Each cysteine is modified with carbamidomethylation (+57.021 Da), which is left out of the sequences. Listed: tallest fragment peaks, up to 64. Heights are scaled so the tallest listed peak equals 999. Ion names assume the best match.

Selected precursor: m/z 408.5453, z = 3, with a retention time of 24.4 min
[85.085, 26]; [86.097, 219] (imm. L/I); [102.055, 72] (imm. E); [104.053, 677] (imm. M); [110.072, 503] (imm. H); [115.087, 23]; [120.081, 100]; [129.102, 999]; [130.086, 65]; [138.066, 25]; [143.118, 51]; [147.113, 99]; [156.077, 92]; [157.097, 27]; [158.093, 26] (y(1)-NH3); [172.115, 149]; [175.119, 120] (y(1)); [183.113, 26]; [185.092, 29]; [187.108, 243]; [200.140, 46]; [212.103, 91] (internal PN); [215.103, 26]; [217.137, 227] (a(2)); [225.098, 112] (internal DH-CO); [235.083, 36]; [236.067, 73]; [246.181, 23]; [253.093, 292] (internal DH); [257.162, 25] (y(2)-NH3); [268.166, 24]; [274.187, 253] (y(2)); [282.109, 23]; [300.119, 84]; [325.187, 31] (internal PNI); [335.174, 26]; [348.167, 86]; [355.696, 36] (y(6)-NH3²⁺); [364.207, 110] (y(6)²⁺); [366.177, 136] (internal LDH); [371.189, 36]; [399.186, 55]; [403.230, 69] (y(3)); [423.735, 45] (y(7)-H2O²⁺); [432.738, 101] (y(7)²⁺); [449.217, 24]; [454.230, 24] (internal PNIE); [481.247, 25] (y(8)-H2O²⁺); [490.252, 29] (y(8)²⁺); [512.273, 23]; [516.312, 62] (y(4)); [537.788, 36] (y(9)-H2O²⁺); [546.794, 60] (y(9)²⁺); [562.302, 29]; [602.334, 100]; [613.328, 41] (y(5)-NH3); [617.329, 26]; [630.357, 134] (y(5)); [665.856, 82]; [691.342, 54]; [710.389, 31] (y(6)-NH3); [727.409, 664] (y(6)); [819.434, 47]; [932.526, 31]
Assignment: MLDHPNIEVR
P(correct): 99%
Not ruled out: none found
Molecular formula: C52H86N16O16S | Monoisotopic mass: 1222.6128 Da | Intensity explained: 59% | Cleavages seen: 9 of 9 | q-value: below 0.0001 | Species: Caulobacter vibrioides | Measured neutral mass: 1222.614 Da

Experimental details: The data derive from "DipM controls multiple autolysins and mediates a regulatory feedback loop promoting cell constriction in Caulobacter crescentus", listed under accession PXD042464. Organism(s): Caulobacter vibrioides. Conditions of this sample: strain: NA1000 derivative; material: cells; extract: anti-FLAG co-immunoprecipitation after formaldehyde crosslinking. Proteolytic enzyme: trypsin. Peptides were fragmented with HCD and the spectra were recorded on Q Exactive Plus.